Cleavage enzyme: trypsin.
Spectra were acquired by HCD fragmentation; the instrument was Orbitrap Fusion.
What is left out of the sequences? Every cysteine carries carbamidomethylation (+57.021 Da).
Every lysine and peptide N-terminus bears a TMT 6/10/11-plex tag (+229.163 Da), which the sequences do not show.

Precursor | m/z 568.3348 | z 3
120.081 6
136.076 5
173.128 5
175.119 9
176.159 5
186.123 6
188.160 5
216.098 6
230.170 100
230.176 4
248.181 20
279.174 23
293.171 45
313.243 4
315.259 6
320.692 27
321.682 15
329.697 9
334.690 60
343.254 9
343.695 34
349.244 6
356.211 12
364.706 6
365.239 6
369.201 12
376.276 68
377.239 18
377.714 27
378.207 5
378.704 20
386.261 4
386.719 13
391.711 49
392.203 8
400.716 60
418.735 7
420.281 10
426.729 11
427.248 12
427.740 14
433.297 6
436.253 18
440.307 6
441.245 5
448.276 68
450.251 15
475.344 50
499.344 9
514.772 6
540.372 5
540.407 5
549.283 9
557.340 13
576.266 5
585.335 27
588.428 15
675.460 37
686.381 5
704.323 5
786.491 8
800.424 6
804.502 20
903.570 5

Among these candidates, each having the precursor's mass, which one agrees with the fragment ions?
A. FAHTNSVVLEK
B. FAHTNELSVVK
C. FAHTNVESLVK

FAHTNVESLVK, labeled C. Matching b and y ions: 10 for A, 11 for B and 16 for C.

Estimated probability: 99%
Annotated peaks: imm. F (120.081) | TN internal (216.098) | intact tag (230.170) | b3^2+ (293.171) | b4-H2O^2+ (334.690) | b4^2+ (343.695) | a1 (349.244) | y1 (376.276) | b1 (377.239) | b5-H2O^2+ (391.711) | b5-NH3^2+ (392.203) | b5^2+ (400.716) | a2 (420.281) | b6-H2O^2+ (441.245) | b2 (448.276) | b6^2+ (450.251) | y2 (475.344) | b7^2+ (514.772) | b8-H2O^2+ (549.283) | a3 (557.340) | b3 (585.335) | y3 (588.428) | y4 (675.460) | b4 (686.381) | y5-H2O (786.491) | b5 (800.424) | y5 (804.502) | y6 (903.570)